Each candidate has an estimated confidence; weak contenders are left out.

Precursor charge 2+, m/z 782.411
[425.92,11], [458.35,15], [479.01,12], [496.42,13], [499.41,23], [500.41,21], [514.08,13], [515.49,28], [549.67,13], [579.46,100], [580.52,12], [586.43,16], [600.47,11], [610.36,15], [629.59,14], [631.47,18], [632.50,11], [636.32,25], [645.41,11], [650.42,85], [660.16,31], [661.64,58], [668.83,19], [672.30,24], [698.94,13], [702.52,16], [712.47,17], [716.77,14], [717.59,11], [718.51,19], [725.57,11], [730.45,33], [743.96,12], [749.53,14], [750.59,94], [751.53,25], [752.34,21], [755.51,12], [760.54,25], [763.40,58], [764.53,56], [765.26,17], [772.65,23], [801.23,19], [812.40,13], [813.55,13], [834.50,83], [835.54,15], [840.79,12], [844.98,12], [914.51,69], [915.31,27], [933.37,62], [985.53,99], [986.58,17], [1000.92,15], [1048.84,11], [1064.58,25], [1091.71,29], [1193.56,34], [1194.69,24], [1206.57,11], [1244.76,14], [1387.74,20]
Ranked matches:
* LEKEMVALAPSTM[Oxidation]K 0.99
Intensity explained: 49%; Backbone bonds with an ion: 8 of 13; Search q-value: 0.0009; Residues the ladder does not order: L1-E2, P10-K14
Peaks accounted for:
579.46 y5
580.52 y5 isotope
631.47 b5
650.42 y6
661.64 y12++
712.47 b6-H2O
730.45 b6
763.40 y7
834.50 y8
835.54 y8 isotope
914.51 b8
915.31 b8 isotope
933.37 y9
985.53 b9
986.58 b9 isotope
1064.58 y10
1193.56 y11
1194.69 y11 isotope

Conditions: Cells harvested by centrifugation; 100 µg total protein digested per sample; peptides separated into eight fractions, each analysed by LC-MS/MS on LTQ Orbitrap Elite. Experimental condition: organism: Thraustochytrium sp; strain: ATCC 26185; material: cells; treatment: NaCl 0 g/L. Proteins were digested with trypsin. Fragmentation | CID. Fragment m/z values are accurate only to about 0.5.